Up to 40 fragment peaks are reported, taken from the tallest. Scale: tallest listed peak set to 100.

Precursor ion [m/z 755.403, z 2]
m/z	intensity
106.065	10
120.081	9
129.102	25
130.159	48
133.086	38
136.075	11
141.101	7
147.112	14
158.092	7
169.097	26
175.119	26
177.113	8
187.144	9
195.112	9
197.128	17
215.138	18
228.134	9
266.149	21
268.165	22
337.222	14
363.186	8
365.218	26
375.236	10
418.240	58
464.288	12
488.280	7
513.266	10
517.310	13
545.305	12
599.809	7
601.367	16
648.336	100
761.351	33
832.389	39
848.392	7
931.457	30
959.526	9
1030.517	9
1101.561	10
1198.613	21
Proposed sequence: ITPPAVVAGGGGN(deam)GVSR [almost certain, 98%]
Theoretical neutral mass: 1508.7947 Da
Explained intensity: 67%
Cleavages seen: 9 of 16
Taxon: Mycolicibacterium smegmatis
Precursor neutral mass: 1508.791 Da
Ion assignments:
175.119,y1
418.240,y4
761.351,y9
832.389,y10
931.457,y11
1030.517,y12
1101.561,y13
1198.613,y14
599.809,y14++
648.336,y15++
215.138,b2
158.092,y1-NH3
197.128,b2-H2O
959.526,b12-H2O
187.144,a2
141.101,internal PA-CO
169.097,internal PA
195.112,internal PP
228.134,internal VAG
266.149,internal PPA
268.165,internal PAV
365.218,internal PPAV
464.288,internal PPAVV

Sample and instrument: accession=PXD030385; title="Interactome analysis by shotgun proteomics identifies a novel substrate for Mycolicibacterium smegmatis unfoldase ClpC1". The sample comes from Mycolicibacterium smegmatis MC2 155. Experimental condition: strain: MC2155; treatment: anti-FLAG co-immunoprecipitation. Cleaved with trypsin. The instrument in this experiment was Q Exactive.